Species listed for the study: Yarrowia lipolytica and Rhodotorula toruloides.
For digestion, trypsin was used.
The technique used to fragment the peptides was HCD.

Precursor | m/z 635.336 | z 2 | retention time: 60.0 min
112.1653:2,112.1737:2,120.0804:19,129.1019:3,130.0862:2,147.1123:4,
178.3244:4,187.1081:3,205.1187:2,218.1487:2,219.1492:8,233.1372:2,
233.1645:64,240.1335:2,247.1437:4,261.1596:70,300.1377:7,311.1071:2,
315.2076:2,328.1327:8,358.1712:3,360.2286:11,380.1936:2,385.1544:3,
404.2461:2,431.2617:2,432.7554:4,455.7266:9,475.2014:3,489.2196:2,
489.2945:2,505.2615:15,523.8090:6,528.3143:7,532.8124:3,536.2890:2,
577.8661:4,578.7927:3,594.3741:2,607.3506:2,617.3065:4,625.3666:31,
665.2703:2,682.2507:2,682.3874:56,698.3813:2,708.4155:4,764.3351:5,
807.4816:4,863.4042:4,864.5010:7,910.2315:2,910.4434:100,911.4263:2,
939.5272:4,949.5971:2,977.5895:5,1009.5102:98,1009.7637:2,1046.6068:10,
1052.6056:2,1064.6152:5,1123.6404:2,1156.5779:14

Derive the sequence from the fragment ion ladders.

Precursor m/z 635.336 at 2+ works out to 1268.657 Da neutral mass.

y-ion series, C-terminus onward, starting at 19.018 (water plus a proton):
y1 147.1123: +128.0945 = K
y(n) 431.2617: +284.1494 = possibly Q + R (order not shown)
y(n) 528.3143: +97.0526 = P
y(n) 625.3666: +97.0523 = P
y(n) 682.3874: +57.0208 = G
y(n) 910.4434: +228.0560 = C(+125.05)
y(n) 1009.5102: +99.0668 = V
y(n) 1156.5779: +147.0677 = F
Interval from the last y ion to the full peptide (MH+): 113.09 = L/I

Reading the b ions from the N-terminus, with a proton (1.007) as the start:
b2 261.1596: +260.1523 = possibly F + L/I (order not shown)
b3 360.2286: +99.0690 = V

That gives LFVC[Nethylmaleimide]GPP{284.1494}K; these steps do not settle the rest. Read L as L or I.

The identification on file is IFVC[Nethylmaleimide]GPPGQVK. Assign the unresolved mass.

284.1494 = GQV (calculated 284.148)
Whole peptide: calculated 1268.659 Da, measured 1268.657.

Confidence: high
Fragment ions: 120.0804 = imm F, 129.1019 = y1-H2O, 130.0862 = y1-NH3, 147.1123 = y1, 219.1492 = internal FV-CO, 233.1645 = a2, 247.1437 = internal FV, 261.1596 = b2, 300.1377 = internal VC[Nethylmaleimide]-CO, 328.1327 = internal VC[Nethylmaleimide], 360.2286 = b3, 380.1936 = internal PPGQ, 385.1544 = internal VC[Nethylmaleimide]G, 431.2617 = y4, 455.7266 = y8²⁺, 475.2014 = internal FVC[Nethylmaleimide], 505.2615 = y9²⁺, 528.3143 = y5, 578.7927 = y10²⁺, 625.3666 = y6, 682.3874 = y7, 910.4434 = y8, 1009.5102 = y9, 1156.5779 = y10